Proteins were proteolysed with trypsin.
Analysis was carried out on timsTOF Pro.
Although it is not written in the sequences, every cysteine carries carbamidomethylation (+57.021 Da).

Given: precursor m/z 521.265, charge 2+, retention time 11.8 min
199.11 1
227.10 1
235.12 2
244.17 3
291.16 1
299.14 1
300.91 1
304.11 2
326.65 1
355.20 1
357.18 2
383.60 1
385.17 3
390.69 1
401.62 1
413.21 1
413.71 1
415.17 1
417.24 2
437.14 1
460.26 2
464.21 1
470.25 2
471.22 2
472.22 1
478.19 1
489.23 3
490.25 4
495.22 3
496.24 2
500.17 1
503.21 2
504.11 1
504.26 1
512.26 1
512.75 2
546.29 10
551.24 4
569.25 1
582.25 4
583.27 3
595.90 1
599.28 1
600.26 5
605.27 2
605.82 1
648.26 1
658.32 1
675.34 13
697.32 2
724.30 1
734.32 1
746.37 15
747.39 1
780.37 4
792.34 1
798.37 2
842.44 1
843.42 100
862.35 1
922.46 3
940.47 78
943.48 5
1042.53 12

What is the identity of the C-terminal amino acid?
Lysine [K].

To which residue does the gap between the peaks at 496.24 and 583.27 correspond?
Between the peaks lies a gap of 87.03, matching serine (S), for which the residue mass is 87.03.

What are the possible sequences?
TPPAESSQPK
Estimated probability: 0.99

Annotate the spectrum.
199.11  b2
244.17  y2
355.20  y3-NH3
385.17  int. PAES
413.21  y8-H2O 2+
496.24  b5
512.26  p-H2O 2+
512.75  p-NH3 2+
546.29  y5
583.27  b6
600.26  int. PAESSQ
675.34  y6
746.37  y7
798.37  b8
843.42  y8
922.46  y9-H2O
940.47  y9

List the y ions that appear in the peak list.
y2, y5, y6, y7, y8 and y9.

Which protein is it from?
Cell division protein FtsN (ftsN, B8GX61), residues 76 to 85.

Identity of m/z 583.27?
It is b6 at m/z 583.27: the first 6 residues (TPPAES), charge 1+.

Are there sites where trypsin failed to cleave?
There are none.